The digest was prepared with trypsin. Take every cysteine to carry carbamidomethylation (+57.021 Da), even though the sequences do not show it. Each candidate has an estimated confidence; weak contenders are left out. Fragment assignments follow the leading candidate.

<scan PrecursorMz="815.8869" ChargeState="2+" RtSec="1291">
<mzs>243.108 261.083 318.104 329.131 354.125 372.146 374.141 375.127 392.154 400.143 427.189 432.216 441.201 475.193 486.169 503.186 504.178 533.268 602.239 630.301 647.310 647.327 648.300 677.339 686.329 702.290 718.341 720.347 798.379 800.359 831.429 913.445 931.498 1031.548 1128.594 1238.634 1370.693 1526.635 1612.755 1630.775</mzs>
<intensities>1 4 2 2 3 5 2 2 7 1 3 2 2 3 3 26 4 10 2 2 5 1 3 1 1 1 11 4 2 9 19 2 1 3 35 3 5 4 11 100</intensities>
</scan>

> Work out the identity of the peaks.
432.216: y4; 533.268: y5 +T; 647.310: y6 +N; 718.341: y7 +A; 831.429: y8 +I; 1031.548: y10 +TV; 1128.594: y11 +P; 1370.693: y14 +GGQ; 375.127: b4; 503.186: b5 +Q; 800.359: b8 +PTV; 913.445: b9 +I; 1238.634: y12-H2O; 677.339: y14-NH3²⁺; 486.169: b5-NH3; 475.193: a5; 1630.775: p; 243.108: internal-GGQ

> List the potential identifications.
MEGGQPTVIANTEGAR, probability 99%